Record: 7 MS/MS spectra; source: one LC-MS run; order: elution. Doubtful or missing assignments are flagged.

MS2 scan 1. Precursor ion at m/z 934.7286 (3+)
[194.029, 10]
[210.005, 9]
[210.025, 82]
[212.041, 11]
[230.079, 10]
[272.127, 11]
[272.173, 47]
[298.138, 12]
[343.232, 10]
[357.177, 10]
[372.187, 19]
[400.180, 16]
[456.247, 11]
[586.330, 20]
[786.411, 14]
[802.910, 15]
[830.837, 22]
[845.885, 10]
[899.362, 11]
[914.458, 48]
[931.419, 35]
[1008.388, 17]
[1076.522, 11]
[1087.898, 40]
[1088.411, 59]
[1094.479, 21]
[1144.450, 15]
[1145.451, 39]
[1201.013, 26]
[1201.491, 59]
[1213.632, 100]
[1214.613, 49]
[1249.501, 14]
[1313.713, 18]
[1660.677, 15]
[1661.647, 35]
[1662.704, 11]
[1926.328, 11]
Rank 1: GADGVILC[+57.0215]GC[+57.0215]HPGDC[+57.0215]HYSTGNYYAR isolated at M+2, fairly confident
Modifications: carbamidomethylation on C8, carbamidomethylation on C10 and carbamidomethylation on C15
Molecular formula: C117H170N36O39S3
Fragment assignments:
[194.029, 10] ?
[210.005, 9] ?
[210.025, 82] ?
[212.041, 11] ?
[230.079, 10] ?
[272.127, 11] ?
[272.173, 47] ?
[298.138, 12] ?
[343.232, 10] ?
[357.177, 10] ?
[372.187, 19] a_5
[400.180, 16] b_5
[456.247, 11] ?
[586.330, 20] ?
[786.411, 14] ?
[802.910, 15] ?
[830.837, 22] y_14^2
[845.885, 10] ?
[899.362, 11] y_15^2
[914.458, 48] ?
[931.419, 35] y_8
[1008.388, 17] ?
[1076.522, 11] ?
[1087.898, 40] y_18^2
[1088.411, 59] ?
[1094.479, 21] y_9
[1144.450, 15] y_19^2
[1145.451, 39] ?
[1201.013, 26] ?
[1201.491, 59] ?
[1213.632, 100] ?
[1214.613, 49] ?
[1249.501, 14] ?
[1313.713, 18] ?
[1660.677, 15] y_14
[1661.647, 35] ?
[1662.704, 11] ?
[1926.328, 11] ?

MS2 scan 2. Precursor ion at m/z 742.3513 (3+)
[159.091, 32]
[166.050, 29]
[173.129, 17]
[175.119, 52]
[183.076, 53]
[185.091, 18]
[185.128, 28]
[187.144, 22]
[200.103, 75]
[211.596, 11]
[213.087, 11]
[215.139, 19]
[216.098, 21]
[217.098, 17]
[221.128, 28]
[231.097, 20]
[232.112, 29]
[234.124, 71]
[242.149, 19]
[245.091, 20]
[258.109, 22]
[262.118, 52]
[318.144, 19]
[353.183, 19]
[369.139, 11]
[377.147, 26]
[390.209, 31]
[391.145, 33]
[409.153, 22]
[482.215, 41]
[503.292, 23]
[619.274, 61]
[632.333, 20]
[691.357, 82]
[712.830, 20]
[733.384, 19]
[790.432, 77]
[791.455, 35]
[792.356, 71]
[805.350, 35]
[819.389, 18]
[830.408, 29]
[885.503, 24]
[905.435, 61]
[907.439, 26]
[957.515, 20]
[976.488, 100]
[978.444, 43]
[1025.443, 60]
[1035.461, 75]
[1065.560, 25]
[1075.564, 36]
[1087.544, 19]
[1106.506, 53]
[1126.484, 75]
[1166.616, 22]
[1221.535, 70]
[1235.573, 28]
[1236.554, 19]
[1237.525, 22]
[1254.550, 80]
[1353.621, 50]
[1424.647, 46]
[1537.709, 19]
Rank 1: AQTEEQLAVQTGYWHC[+57.0215]FR isolated at M+1, confident
Modifications: carbamidomethylation on C16
Molecular formula: C98H142N28O30S
Fragment assignments:
[159.091, 32] W immonium
[166.050, 29] ?
[173.129, 17] ?
[175.119, 52] y_1
[183.076, 53] b_2-NH3
[185.091, 18] ?
[185.128, 28] ?
[187.144, 22] ?
[200.103, 75] b_2
[211.596, 11] ?
[213.087, 11] ?
[215.139, 19] ?
[216.098, 21] ?
[217.098, 17] ?
[221.128, 28] ?
[231.097, 20] ?
[232.112, 29] ?
[234.124, 71] ?
[242.149, 19] ?
[245.091, 20] ?
[258.109, 22] ?
[262.118, 52] ?
[318.144, 19] ?
[353.183, 19] ?
[369.139, 11] ?
[377.147, 26] ?
[390.209, 31] ?
[391.145, 33] ?
[409.153, 22] ?
[482.215, 41] y_3
[503.292, 23] ?
[619.274, 61] y_4
[632.333, 20] ?
[691.357, 82] ?
[712.830, 20] y_11^2
[733.384, 19] ?
[790.432, 77] ?
[791.455, 35] ?
[792.356, 71] ?
[805.350, 35] y_5
[819.389, 18] ?
[830.408, 29] ?
[885.503, 24] ?
[905.435, 61] ?
[907.439, 26] ?
[957.515, 20] ?
[976.488, 100] ?
[978.444, 43] ?
[1025.443, 60] y_7
[1035.461, 75] ?
[1065.560, 25] ?
[1075.564, 36] ?
[1087.544, 19] ?
[1106.506, 53] ?
[1126.484, 75] y_8
[1166.616, 22] ?
[1221.535, 70] ?
[1235.573, 28] ?
[1236.554, 19] y_9-H2O
[1237.525, 22] y_9-NH3
[1254.550, 80] y_9
[1353.621, 50] y_10
[1424.647, 46] y_11
[1537.709, 19] y_12

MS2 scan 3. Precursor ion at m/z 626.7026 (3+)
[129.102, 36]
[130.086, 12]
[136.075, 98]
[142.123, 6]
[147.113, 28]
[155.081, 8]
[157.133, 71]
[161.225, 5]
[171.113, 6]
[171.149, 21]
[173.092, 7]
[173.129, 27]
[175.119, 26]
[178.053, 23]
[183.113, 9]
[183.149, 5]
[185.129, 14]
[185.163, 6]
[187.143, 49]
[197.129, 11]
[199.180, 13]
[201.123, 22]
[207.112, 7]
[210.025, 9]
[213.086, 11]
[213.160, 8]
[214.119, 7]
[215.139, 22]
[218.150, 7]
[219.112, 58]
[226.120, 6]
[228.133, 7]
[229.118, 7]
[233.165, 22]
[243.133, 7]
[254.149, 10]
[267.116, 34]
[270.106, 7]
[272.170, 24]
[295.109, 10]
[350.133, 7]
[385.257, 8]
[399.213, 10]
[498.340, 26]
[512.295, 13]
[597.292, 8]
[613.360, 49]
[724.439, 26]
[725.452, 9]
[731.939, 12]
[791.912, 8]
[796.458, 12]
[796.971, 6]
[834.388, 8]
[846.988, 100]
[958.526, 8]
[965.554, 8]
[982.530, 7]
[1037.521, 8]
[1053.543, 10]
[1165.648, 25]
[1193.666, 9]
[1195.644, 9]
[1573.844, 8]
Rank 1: AITEIRPLAAEVDIIPR isolated at M+1, confident
Modifications: none
Molecular formula: C84H145N23O25
Fragment assignments:
[129.102, 36] ?
[130.086, 12] ?
[136.075, 98] ?
[142.123, 6] ?
[147.113, 28] ?
[155.081, 8] ?
[157.133, 71] a_2
[161.225, 5] ?
[171.113, 6] ?
[171.149, 21] ?
[173.092, 7] ?
[173.129, 27] ?
[175.119, 26] y_1
[178.053, 23] ?
[183.113, 9] ?
[183.149, 5] ?
[185.129, 14] b_2
[185.163, 6] ?
[187.143, 49] ?
[197.129, 11] ?
[199.180, 13] ?
[201.123, 22] ?
[207.112, 7] ?
[210.025, 9] ?
[213.086, 11] ?
[213.160, 8] ?
[214.119, 7] ?
[215.139, 22] ?
[218.150, 7] ?
[219.112, 58] ?
[226.120, 6] ?
[228.133, 7] ?
[229.118, 7] ?
[233.165, 22] ?
[243.133, 7] ?
[254.149, 10] ?
[267.116, 34] ?
[270.106, 7] ?
[272.170, 24] y_2
[295.109, 10] ?
[350.133, 7] ?
[385.257, 8] y_3
[399.213, 10] ?
[498.340, 26] y_4
[512.295, 13] ?
[597.292, 8] ?
[613.360, 49] y_5
[724.439, 26] ?
[725.452, 9] ?
[731.939, 12] y_13^2
[791.912, 8] ?
[796.458, 12] y_14^2
[796.971, 6] ?
[834.388, 8] ?
[846.988, 100] y_15^2
[958.526, 8] ?
[965.554, 8] y_9-H2O
[982.530, 7] ?
[1037.521, 8] ?
[1053.543, 10] ?
[1165.648, 25] b_11
[1193.666, 9] y_11
[1195.644, 9] ?
[1573.844, 8] ?

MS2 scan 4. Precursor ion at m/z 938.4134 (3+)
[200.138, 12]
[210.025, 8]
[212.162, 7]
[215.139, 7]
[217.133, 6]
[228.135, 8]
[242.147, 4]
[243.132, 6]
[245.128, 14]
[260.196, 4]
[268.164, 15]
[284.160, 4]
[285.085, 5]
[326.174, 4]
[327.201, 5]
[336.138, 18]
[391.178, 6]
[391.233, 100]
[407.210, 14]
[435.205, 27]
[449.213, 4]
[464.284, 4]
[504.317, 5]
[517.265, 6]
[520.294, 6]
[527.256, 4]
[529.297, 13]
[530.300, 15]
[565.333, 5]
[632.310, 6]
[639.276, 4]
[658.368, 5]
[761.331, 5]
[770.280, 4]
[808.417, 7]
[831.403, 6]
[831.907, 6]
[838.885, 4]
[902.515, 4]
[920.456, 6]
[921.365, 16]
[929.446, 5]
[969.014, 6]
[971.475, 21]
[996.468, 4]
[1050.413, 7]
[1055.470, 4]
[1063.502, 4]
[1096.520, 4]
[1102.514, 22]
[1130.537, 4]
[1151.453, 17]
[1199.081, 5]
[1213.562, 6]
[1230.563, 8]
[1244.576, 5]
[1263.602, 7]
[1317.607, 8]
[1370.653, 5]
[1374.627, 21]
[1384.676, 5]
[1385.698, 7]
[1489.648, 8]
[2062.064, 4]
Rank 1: NLVSMLPANNEDEAYTEC[+57.0215]EDDLNR isolated at M+1, leaning
Fragment assignments:
[200.138, 12] a_2
[210.025, 8] ?
[212.162, 7] ?
[215.139, 7] ?
[217.133, 6] ?
[228.135, 8] b_2
[242.147, 4] ?
[243.132, 6] ?
[245.128, 14] ?
[260.196, 4] ?
[268.164, 15] ?
[284.160, 4] ?
[285.085, 5] ?
[326.174, 4] ?
[327.201, 5] b_3
[336.138, 18] ?
[391.178, 6] ?
[391.233, 100] ?
[407.210, 14] ?
[435.205, 27] ?
[449.213, 4] ?
[464.284, 4] ?
[504.317, 5] ?
[517.265, 6] y_4
[520.294, 6] ?
[527.256, 4] b_5-H2O
[529.297, 13] ?
[530.300, 15] ?
[565.333, 5] ?
[632.310, 6] y_5
[639.276, 4] ?
[658.368, 5] b_6
[761.331, 5] y_6
[770.280, 4] ?
[808.417, 7] ?
[831.403, 6] ?
[831.907, 6] ?
[838.885, 4] ?
[902.515, 4] ?
[920.456, 6] ?
[921.365, 16] y_7
[929.446, 5] ?
[969.014, 6] ?
[971.475, 21] ?
[996.468, 4] ?
[1050.413, 7] y_8
[1055.470, 4] ?
[1063.502, 4] ?
[1096.520, 4] ?
[1102.514, 22] ?
[1130.537, 4] ?
[1151.453, 17] y_9
[1199.081, 5] ?
[1213.562, 6] ?
[1230.563, 8] ?
[1244.576, 5] ?
[1263.602, 7] ?
[1317.607, 8] ?
[1370.653, 5] ?
[1374.627, 21] ?
[1384.676, 5] ?
[1385.698, 7] ?
[1489.648, 8] ?
[2062.064, 4] ?

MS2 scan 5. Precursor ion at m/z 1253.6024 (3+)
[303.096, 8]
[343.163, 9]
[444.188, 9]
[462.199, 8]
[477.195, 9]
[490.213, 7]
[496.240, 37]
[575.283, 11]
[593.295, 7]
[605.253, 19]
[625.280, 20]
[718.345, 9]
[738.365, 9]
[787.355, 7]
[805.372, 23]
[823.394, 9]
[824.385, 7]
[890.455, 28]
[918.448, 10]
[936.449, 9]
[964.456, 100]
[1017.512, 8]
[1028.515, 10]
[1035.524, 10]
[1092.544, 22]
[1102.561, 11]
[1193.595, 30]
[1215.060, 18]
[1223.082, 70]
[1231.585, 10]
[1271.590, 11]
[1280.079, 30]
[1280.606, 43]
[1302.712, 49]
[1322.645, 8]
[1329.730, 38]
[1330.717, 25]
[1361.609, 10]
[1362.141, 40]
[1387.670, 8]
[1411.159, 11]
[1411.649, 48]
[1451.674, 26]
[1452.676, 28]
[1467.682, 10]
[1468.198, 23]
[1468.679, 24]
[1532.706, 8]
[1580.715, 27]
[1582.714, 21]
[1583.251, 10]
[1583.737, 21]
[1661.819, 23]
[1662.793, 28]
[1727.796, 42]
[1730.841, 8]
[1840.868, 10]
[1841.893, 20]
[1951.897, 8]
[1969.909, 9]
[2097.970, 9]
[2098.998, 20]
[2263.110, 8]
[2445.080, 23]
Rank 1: YGITGTTEIVYNPSYEQLFEEETKPELEGYEK isolated at M+2, confident
Modifications: none
Molecular formula: C170H250N36O60
Fragment assignments:
[303.096, 8] ?
[343.163, 9] ?
[444.188, 9] ?
[462.199, 8] ?
[477.195, 9] internal PSYE
[490.213, 7] ?
[496.240, 37] y_4
[575.283, 11] b_6-H2O
[593.295, 7] b_6
[605.253, 19] internal PSYEQ
[625.280, 20] y_5
[718.345, 9] ?
[738.365, 9] y_6
[787.355, 7] ?
[805.372, 23] b_8-H2O
[823.394, 9] b_8
[824.385, 7] ?
[890.455, 28] ?
[918.448, 10] b_9-H2O
[936.449, 9] b_9
[964.456, 100] y_8
[1017.512, 8] b_10-H2O
[1028.515, 10] ?
[1035.524, 10] b_10
[1092.544, 22] y_9
[1102.561, 11] ?
[1193.595, 30] y_10
[1215.060, 18] ?
[1223.082, 70] y_20^2
[1231.585, 10] ?
[1271.590, 11] y_21-NH3^2
[1280.079, 30] y_21^2
[1280.606, 43] ?
[1302.712, 49] ?
[1322.645, 8] y_11
[1329.730, 38] ?
[1330.717, 25] ?
[1361.609, 10] y_22^2
[1362.141, 40] ?
[1387.670, 8] ?
[1411.159, 11] y_23^2
[1411.649, 48] y_23^2 isotope
[1451.674, 26] y_12
[1452.676, 28] y_12 isotope
[1467.682, 10] y_24^2
[1468.198, 23] ?
[1468.679, 24] ?
[1532.706, 8] ?
[1580.715, 27] y_13
[1582.714, 21] y_26^2
[1583.251, 10] ?
[1583.737, 21] ?
[1661.819, 23] ?
[1662.793, 28] ?
[1727.796, 42] y_14
[1730.841, 8] ?
[1840.868, 10] y_15
[1841.893, 20] ?
[1951.897, 8] y_16-NH3
[1969.909, 9] ?
[2097.970, 9] y_17
[2098.998, 20] ?
[2263.110, 8] ?
[2445.080, 23] y_20

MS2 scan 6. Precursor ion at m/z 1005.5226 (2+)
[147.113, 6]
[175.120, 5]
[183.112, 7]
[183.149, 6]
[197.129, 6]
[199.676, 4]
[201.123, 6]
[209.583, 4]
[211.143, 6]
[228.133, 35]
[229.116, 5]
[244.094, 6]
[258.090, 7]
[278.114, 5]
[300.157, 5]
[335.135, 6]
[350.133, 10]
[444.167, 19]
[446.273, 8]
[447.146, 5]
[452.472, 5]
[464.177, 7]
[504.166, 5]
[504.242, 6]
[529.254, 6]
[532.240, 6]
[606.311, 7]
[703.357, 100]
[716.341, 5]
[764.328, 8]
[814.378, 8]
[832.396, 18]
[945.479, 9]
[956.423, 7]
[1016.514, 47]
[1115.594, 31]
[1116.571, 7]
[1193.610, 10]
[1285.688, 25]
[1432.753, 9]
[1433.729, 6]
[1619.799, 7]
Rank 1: INYGEFGLVALEPC[+57.0215]WIK isolated at M+1, confident
Modifications: carbamidomethylation on C14
Molecular formula: C95H141N21O25S
Fragment assignments:
[147.113, 6] y_1
[175.120, 5] ?
[183.112, 7] ?
[183.149, 6] ?
[197.129, 6] ?
[199.676, 4] ?
[201.123, 6] ?
[209.583, 4] ?
[211.143, 6] ?
[228.133, 35] b_2
[229.116, 5] ?
[244.094, 6] ?
[258.090, 7] internal PC[+57.0215]
[278.114, 5] ?
[300.157, 5] ?
[335.135, 6] internal NYG
[350.133, 10] internal YGE
[444.167, 19] internal PC[+57.0215]W
[446.273, 8] y_3
[447.146, 5] ?
[452.472, 5] ?
[464.177, 7] internal NYGE
[504.166, 5] ?
[504.242, 6] ?
[529.254, 6] ?
[532.240, 6] ?
[606.311, 7] ?
[703.357, 100] y_5
[716.341, 5] ?
[764.328, 8] b_7-NH3
[814.378, 8] y_6-H2O
[832.396, 18] y_6
[945.479, 9] y_7
[956.423, 7] ?
[1016.514, 47] y_8
[1115.594, 31] y_9
[1116.571, 7] ?
[1193.610, 10] ?
[1285.688, 25] y_11
[1432.753, 9] y_12
[1433.729, 6] ?
[1619.799, 7] ?

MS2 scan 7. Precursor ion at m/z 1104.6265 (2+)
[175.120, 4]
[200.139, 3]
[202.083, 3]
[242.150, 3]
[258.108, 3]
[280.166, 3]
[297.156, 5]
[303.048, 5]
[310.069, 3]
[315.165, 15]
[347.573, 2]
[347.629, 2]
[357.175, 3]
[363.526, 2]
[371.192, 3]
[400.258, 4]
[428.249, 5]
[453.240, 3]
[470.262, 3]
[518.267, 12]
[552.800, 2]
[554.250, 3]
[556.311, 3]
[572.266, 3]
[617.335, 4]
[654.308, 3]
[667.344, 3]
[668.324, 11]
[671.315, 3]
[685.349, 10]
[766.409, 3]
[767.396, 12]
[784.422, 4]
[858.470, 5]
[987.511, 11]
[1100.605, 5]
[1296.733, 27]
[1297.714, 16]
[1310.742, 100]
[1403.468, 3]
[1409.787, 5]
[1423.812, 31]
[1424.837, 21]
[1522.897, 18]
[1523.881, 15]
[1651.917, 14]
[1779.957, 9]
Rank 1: LSNIQEVLPLLEQIVQSGAR isolated at M+1, confident
Modifications: none
Molecular formula: C97H167N27O31
Fragment assignments:
[175.120, 4] y_1
[200.139, 3] ?
[202.083, 3] internal SN
[242.150, 3] internal IQ
[258.108, 3] internal QE
[280.166, 3] ?
[297.156, 5] b_3-H2O
[303.048, 5] ?
[310.069, 3] ?
[315.165, 15] b_3
[347.573, 2] ?
[347.629, 2] ?
[357.175, 3] internal QEV
[363.526, 2] ?
[371.192, 3] internal IQE
[400.258, 4] ?
[428.249, 5] b_4
[453.240, 3] ?
[470.262, 3] internal IQEV
[518.267, 12] y_5
[552.800, 2] ?
[554.250, 3] ?
[556.311, 3] b_5
[572.266, 3] ?
[617.335, 4] y_6
[654.308, 3] ?
[667.344, 3] b_6-H2O
[668.324, 11] b_6-NH3
[671.315, 3] ?
[685.349, 10] b_6
[766.409, 3] b_7-H2O
[767.396, 12] b_7-NH3
[784.422, 4] b_7
[858.470, 5] y_8
[987.511, 11] y_9
[1100.605, 5] y_10
[1296.733, 27] ?
[1297.714, 16] ?
[1310.742, 100] y_12
[1403.468, 3] ?
[1409.787, 5] ?
[1423.812, 31] y_13
[1424.837, 21] ?
[1522.897, 18] y_14
[1523.881, 15] ?
[1651.917, 14] y_15
[1779.957, 9] ?

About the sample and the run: Protein digestion was performed with trypsin. Data were collected on Q Exactive HF.